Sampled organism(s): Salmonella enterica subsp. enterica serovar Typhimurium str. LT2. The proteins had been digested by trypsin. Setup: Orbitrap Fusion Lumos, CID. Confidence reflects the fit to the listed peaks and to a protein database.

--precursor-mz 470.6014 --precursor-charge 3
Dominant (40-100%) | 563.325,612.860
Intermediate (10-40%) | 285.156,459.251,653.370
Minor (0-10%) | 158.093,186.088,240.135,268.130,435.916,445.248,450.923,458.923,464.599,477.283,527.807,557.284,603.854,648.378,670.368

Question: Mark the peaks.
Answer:
- y4, 557.284
- y5 +L, 670.368
- y8++ +GLI, 477.283
- y9++ +T, 527.807
- y10++ +A, 563.325
- y11++ +V, 612.860
- y12++ +A, 648.378
- b2 +NA, 186.088
- b3 +V, 285.156
- y11-H2O++, 603.854
- b3-NH3, 268.130
- a2, 158.093
- prec-H2O+++, 464.599

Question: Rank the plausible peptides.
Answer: NAVATGLILSWHK (0.99)